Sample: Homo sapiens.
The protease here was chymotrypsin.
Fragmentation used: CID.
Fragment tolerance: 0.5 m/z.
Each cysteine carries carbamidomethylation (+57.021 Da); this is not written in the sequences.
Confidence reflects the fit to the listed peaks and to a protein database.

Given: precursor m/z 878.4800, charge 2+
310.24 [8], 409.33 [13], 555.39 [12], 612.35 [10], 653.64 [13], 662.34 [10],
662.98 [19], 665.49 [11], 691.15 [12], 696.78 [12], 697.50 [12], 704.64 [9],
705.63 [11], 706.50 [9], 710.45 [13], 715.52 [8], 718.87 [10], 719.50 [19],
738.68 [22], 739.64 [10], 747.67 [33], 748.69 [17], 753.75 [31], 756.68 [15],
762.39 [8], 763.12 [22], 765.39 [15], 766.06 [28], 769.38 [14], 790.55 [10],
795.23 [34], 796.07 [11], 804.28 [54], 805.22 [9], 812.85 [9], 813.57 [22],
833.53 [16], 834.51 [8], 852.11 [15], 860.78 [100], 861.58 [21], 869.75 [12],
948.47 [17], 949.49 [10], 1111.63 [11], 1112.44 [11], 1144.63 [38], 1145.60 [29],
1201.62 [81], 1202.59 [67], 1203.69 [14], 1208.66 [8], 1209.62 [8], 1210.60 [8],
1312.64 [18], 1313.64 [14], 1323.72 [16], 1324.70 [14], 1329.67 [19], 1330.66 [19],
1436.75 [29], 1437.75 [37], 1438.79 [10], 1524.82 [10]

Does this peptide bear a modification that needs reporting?
No, none.

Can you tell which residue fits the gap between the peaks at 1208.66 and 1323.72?
Peak-to-peak difference 115.06; matches aspartate (D), residue mass 115.03.

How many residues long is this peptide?
Residue count: 16.

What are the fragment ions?
b3-H2O	310.24
b4-H2O	409.33
b5	555.39
b6	612.35
y12²⁺	665.49
y14²⁺	765.39
b8-H2O	790.55
y7	833.53
y7 isotope	834.51
parent-H2O²⁺	869.75
y8	948.47
y8 isotope	949.49
y10	1144.63
y10 isotope	1145.60
y11	1201.62
y11 isotope	1202.59
b11	1208.66
y12-NH3	1312.64
y12-NH3 isotope	1313.64
b12	1323.72
b12 isotope	1324.70
y12	1329.67
y12 isotope	1330.66
b13	1436.75

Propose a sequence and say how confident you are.
LITVQGPVDREDLSTL
Estimated probability: 0.99
Alternative assignments: none found

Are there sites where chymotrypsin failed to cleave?
2, located after L1 and L13.

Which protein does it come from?
Protocadherin-1 (PCDH1, Q08174), residues 338 to 353.